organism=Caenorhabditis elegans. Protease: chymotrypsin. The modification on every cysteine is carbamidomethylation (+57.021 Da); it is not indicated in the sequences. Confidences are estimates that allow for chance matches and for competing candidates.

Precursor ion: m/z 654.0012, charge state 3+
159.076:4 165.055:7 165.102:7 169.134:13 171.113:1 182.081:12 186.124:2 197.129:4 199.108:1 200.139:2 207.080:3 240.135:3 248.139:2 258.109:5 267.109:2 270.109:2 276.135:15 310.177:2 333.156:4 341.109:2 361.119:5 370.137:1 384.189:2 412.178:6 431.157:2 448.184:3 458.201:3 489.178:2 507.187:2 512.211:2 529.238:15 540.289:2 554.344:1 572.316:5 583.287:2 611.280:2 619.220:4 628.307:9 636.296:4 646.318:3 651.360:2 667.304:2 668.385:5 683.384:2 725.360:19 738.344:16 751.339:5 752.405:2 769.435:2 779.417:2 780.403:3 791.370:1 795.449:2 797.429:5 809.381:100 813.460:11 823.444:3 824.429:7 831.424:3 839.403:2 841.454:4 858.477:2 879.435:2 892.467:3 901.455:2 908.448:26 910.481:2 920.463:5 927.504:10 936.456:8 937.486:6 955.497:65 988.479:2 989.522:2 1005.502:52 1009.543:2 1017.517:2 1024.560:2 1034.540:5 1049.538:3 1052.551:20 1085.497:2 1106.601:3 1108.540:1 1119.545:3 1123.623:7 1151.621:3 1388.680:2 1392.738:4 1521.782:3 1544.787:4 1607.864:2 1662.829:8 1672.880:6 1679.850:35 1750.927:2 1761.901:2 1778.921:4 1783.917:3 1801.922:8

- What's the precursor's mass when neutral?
  1958.982 Da, calculated as (m/z − 1.00728) × 3.

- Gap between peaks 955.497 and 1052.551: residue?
  For a gap of 97.054, the match is proline (P), with residue mass 97.053.

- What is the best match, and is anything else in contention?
  GTEKRPTANPVAARDDVY
Estimated confidence: 99%

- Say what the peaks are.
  [(182.081, "y1"), (667.304, "y5"), (738.344, "y6"), (809.381, "y7"), (908.448, "y8"), (1005.502, "y9"), (1119.545, "y10"), (646.318, "y12++"), (1388.680, "y13"), (1544.787, "y14"), (1672.880, "y15"), (1801.922, "y16"), (159.076, "b2"), (572.316, "b5"), (841.454, "b8"), (955.497, "b9"), (1052.551, "b10"), (1151.621, "b11"), (1679.850, "b16"), (1778.921, "b17"), (791.370, "y7-H2O"), (988.479, "y9-NH3"), (1783.917, "y16-H2O"), (892.467, "y16-H2O++"), (270.109, "b3-H2O"), (651.360, "b6-H2O"), (752.405, "b7-H2O"), (823.444, "b8-H2O"), (824.429, "b8-NH3"), (937.486, "b9-H2O"), (1034.540, "b10-H2O"), (1662.829, "b16-NH3"), (831.424, "b16-H2O++"), (1761.901, "b17-NH3"), (813.460, "a8"), (927.504, "a9"), (1024.560, "a10"), (1123.623, "a11"), (1750.927, "a17"), (169.134, "int. PV-CO"), (171.113, "int. VA"), (197.129, "int. PV"), (199.108, "int. PT"), (384.189, "int. PTAN"), (458.201, "int. ARDD")]

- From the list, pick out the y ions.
  y1, y5, y6, y7, y8, y9, y10, y12, y13, y14, y15 and y16.

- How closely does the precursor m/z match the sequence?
  The mass error is +0.4 ppm, as the calculated m/z is 654.0009.

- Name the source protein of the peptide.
  Protein LSM14 homolog car-1 (car-1, Q9XW17), residues 45 to 62.